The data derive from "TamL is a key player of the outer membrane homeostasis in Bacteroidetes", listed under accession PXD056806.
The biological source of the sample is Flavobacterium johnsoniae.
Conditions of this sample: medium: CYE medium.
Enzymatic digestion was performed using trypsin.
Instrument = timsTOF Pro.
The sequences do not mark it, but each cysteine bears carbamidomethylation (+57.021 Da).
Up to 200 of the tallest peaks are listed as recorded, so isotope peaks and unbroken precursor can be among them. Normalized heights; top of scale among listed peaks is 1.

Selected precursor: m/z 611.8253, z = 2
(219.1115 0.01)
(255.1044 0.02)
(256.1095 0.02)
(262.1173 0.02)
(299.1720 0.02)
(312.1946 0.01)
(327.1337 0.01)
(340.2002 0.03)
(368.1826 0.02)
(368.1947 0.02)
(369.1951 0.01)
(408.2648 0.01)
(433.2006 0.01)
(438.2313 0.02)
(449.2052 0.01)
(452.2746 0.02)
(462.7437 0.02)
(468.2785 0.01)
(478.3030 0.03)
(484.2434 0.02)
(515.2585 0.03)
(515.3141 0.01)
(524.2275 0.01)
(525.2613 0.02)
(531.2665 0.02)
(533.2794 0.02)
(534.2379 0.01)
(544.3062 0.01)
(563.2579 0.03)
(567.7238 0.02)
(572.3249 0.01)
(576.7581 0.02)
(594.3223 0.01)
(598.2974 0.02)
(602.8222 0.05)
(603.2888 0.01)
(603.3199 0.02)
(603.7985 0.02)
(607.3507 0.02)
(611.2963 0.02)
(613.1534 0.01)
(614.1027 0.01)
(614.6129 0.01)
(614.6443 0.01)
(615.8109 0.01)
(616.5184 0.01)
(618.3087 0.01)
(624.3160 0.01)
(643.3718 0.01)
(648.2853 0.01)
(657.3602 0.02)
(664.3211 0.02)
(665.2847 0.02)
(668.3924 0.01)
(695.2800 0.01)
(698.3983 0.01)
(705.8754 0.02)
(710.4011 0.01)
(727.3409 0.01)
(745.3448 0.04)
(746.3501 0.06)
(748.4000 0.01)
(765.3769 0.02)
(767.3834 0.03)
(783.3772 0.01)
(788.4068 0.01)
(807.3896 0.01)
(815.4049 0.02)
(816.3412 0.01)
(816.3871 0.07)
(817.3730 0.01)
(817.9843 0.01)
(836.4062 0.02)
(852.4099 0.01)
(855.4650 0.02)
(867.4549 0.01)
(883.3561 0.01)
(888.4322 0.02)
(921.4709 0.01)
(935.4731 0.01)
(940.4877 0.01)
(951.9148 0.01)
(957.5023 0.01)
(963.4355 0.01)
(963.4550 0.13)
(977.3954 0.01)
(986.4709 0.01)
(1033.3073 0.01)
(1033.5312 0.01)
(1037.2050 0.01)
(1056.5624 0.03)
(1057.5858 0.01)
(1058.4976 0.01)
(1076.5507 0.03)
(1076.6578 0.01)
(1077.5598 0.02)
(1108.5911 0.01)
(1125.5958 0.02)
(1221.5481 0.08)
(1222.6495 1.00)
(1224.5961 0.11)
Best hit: QGS[-18.0106]LFTEAFLK
Match probability: 60%
Other possibilities: QGSLFT[-18.0106]EAFLK (confidence 25%); another sequence or form (confidence 15%)
Too few site-determining ions to place the modification firmly.
Protein: LysM domain-containing protein (SAMN05444388_103230, A0A1M5KVG6) | Protein positions: 454-464 | Protein's organism: Flavobacterium johnsoniae | Precursor neutral mass: 1221.636 Da
Interpreted peaks (first sequence):
1222.65	precursor
963.46	b9
816.39	b8
602.82	precursor-H2O^2
745.34	b7
478.30	y4
515.26	b5
340.20	a4
1076.55	b10
368.19	b4
855.47	y7
1077.56	b10 M+1
603.32	precursor-H2O^2 M+1
255.10	b3
598.30	b6-H2O
607.35	y5
369.20	b4 M+1
727.34	b7-H2O